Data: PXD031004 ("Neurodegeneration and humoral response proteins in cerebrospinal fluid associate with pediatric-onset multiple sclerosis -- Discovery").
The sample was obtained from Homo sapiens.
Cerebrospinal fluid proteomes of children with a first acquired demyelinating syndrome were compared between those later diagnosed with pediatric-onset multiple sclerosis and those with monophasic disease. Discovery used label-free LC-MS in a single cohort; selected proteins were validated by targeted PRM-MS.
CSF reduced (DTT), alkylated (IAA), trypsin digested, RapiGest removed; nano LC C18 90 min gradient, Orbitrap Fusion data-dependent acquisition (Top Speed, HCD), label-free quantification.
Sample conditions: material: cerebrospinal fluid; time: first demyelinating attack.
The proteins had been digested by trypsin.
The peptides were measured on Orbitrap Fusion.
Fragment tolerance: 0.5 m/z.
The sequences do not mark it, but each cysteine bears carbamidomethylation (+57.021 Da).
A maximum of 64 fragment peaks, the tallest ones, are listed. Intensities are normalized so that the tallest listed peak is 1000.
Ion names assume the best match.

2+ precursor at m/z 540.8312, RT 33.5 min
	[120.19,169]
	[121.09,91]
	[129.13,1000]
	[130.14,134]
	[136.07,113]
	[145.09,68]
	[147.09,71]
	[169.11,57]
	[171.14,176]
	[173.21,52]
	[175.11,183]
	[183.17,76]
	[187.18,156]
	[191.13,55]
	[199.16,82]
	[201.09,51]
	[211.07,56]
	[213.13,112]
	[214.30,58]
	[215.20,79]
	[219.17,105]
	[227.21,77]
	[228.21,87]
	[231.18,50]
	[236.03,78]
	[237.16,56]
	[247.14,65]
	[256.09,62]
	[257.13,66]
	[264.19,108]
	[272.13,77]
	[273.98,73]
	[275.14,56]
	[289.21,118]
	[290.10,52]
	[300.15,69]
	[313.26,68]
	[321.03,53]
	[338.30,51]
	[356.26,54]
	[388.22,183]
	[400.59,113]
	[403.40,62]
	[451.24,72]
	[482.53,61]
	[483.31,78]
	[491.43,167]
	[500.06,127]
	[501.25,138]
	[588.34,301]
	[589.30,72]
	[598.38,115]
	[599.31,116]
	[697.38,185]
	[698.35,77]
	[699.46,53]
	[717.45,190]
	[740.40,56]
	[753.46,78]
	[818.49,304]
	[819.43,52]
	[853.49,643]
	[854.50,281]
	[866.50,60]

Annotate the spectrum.
ion	m/z
y1+	175.11
y2+	338.30
y3+	451.24
y4+	598.38
y5+	697.38
y7+	853.49
y8++	491.43
b2+	228.21
b5+	483.31
b2-NH3+	211.07
a3+	257.13
a4+	356.26
immonium F	120.19
immonium Y	136.07
y5+ isotope	698.35
y7+ isotope	854.50

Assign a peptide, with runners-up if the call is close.
VKGVVFLYR
Confidence in the match: 0.99

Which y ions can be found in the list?
y1, y2, y3, y4, y5, y7 and y8.

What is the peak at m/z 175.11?
Peak at m/z 175.11, assigned y1+: the last residue (R), charge 1+.

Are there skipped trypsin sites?
Count: 1. Location: after K2.

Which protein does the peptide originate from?
Brevican core protein (BCAN, Q96GW7), residues 154 to 162.